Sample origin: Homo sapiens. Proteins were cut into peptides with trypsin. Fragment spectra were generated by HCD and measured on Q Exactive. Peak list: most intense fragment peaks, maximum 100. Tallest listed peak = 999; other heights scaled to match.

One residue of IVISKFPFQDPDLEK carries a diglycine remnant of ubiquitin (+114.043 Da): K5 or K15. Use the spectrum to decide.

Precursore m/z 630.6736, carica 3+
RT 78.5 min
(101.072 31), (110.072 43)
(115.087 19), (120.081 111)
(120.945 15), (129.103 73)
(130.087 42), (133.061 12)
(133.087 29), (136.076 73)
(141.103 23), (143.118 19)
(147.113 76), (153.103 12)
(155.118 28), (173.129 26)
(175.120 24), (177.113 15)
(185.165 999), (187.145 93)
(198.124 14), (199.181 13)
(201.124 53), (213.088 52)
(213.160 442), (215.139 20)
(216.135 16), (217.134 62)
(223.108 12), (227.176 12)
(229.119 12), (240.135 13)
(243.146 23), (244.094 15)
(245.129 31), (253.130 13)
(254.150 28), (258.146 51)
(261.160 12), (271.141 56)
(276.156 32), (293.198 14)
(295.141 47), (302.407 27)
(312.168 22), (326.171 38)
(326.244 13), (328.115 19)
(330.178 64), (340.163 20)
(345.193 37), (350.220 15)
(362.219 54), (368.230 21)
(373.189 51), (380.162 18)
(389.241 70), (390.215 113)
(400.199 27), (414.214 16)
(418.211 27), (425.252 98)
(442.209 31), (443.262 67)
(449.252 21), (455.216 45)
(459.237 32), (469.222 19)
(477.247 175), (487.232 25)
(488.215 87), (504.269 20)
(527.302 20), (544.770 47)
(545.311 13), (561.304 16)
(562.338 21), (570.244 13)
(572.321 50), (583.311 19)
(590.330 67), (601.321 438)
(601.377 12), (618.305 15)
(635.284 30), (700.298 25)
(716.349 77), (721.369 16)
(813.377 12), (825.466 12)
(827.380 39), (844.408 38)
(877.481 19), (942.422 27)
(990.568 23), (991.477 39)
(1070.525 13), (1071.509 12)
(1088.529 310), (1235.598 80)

The answer is K5, corresponding to IVISK[+114.0429]FPFQDPDLEK. On the basis of y(5) at 601.321, y(9) at 1088.529 and y(10) at 1235.598, the site that fits is K5, not K15.

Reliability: almost certain, 99%
What each peak is: {"Q immonium": 101.072, "F immonium": 120.081, "y(1)-18": 129.103, "y(1)-17": 130.087, "y(1)": 147.113, "internal-IS-28": 173.129, "a(2)": 185.165, "internal-IS": 201.124, "internal-DP": 213.088, "b(2)": 213.160, "internal-FP-28": 217.134, "internal-DL": 229.119, "internal-QD": 244.094, "internal-FP": 245.129, "y(2)-18": 258.146, "y(2)": 276.156, "internal-SK[+114.0429]-18": 312.168, "internal-PDL": 326.171, "b(3)": 326.244, "internal-DPD": 328.115, "internal-SK[+114.0429]": 330.178, "internal-K[+114.0429]F-28": 362.219, "internal-PFQ": 373.189, "y(3)": 389.241, "internal-K[+114.0429]F": 390.215, "internal-ISK[+114.0429]-18": 425.252, "internal-ISK[+114.0429]": 443.262, "internal-PDLE": 455.216, "internal-SK[+114.0429]F-18": 459.237, "internal-SK[+114.0429]F": 477.247, "internal-PFQD": 488.215, "y(4)": 504.269, "y(9)^2": 544.770, "y(5)-18": 583.311, "internal-ISK[+114.0429]F": 590.330, "y(5)": 601.321, "y(10)^2": 618.305, "internal-PFQDPD": 700.298, "y(6)": 716.349, "y(7)-17": 827.380, "y(7)": 844.408, "y(8)": 991.477, "y(9)-18": 1070.525, "y(9)-17": 1071.509, "y(9)": 1088.529, "y(10)": 1235.598}